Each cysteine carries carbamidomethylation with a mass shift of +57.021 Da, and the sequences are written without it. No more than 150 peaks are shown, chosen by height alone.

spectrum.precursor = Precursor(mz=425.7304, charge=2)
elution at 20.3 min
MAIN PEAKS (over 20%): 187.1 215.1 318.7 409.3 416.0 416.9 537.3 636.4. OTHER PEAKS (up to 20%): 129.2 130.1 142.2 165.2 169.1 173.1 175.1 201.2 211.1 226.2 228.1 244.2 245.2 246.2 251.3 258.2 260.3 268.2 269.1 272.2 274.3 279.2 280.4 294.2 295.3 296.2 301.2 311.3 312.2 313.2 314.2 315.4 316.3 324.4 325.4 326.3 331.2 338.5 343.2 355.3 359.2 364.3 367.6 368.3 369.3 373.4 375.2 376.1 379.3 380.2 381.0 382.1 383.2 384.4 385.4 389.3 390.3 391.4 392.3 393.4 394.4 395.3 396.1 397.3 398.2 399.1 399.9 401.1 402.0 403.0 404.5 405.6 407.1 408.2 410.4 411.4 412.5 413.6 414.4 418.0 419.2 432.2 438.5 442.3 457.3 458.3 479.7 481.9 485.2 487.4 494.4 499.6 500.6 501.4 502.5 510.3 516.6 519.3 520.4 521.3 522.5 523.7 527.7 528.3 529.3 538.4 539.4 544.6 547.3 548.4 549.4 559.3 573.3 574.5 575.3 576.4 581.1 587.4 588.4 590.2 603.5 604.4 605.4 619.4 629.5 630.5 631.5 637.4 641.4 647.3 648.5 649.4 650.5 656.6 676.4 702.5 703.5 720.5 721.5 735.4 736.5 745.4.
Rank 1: DVVQPHR
Posterior probability: 0.99
Mods: none | Error: +0.6 ppm | Share of listed intensity explained: 45% | Cleavages seen: 6 of 6 | Protein's organism: Mycobacterium tuberculosis | Measured neutral mass: 849.446 Da
Annotation:
* 175.1 = y1
* 187.1 = a2
* 215.1 = b2
* 312.2 = y2
* 314.2 = b3
* 318.7 = y5²⁺
* 368.3 = y6²⁺
* 409.3 = y3
* 410.4 = y3+i
* 442.3 = b4
* 537.3 = y4
* 538.4 = y4+i
* 619.4 = y5-NH3
* 636.4 = y5
* 637.4 = y5+i
* 676.4 = b6
* 735.4 = y6
* 736.5 = y6+i

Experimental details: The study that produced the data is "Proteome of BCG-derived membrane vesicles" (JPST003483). Species: Mycobacterium tuberculosis variant bovis BCG. Enzymatic digestion was performed using trypsin. Data were collected on LTQ Orbitrap Velos Pro. Fragment tolerance: 0.5 m/z.